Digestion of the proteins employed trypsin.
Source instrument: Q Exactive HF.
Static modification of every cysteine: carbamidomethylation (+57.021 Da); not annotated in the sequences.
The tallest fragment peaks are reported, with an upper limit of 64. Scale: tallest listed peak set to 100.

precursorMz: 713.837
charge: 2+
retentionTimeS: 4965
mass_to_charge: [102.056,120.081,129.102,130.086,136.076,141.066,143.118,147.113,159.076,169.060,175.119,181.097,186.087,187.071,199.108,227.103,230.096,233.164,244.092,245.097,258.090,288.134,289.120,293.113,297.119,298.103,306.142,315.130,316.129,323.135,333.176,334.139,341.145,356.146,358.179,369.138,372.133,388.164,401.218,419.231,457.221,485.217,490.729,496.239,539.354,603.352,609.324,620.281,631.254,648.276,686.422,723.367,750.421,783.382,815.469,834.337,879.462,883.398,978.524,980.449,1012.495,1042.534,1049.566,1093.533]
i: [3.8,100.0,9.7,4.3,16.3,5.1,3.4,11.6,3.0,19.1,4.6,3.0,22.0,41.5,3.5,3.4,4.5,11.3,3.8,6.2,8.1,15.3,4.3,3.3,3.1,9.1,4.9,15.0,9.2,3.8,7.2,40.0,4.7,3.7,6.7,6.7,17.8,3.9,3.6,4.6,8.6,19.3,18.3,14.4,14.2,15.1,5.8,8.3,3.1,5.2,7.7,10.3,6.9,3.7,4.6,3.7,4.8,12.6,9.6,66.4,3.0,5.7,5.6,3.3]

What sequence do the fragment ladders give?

Precursor neutral mass is 1425.659 Da (m/z 713.837, charge state 2+).

y ladder, starting at 19.018 for water plus a proton, read from the C-terminus:
y1 147.113: +128.095 = K
y ion 333.176: +186.063 = a mass that would fit W, or A + D, or E + G
y ion 496.239: +163.063 = Y
y ion 609.324: +113.085 = L/I
y ion 723.367: +114.043 = N
y ion 883.398: +160.031 = C(+57.02)
y ion 980.449: +97.051 = P
y ion 1093.533: +113.084 = L/I
MH+ - last y ion: 333.13 = a mass that would fit F + W, or M(+15.99) + W

b ions, from the N-terminus, starting at a proton (1.007):
b ion 187.071: +186.064 = a mass that would fit W, or A + D, or E + G
b ion 334.139: +147.068 = F

Result: [186.064 Da]FLPCNLY[186.063 Da]K, incomplete where a mass is shown. Each L may be isoleucine.

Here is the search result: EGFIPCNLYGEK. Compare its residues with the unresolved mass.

186.064 = EG (calculated 186.064)
186.063 = GE (calculated 186.064)
Whole peptide: calculated 1425.660 Da, measured 1425.659.

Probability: 99%
Fragment ions:
- a1, 102.056
- imm. F, 120.081
- y1-18, 129.102
- y1-17, 130.086
- imm. Y, 136.076
- y1, 147.113
- a2, 159.076
- b2-18, 169.060
- b2, 187.071
- int(PC-28), 230.096
- int(PC), 258.090
- a3, 306.142
- b3-18, 316.129
- y3, 333.176
- b3, 334.139
- int(PCN), 372.133
- int(CNL), 388.164
- int(IPCN), 485.217
- y8^2, 490.729
- y4, 496.239
- y5, 609.324
- int(PCNLY), 648.276
- y6, 723.367
- y7, 883.398
- y8, 980.449
- y9, 1093.533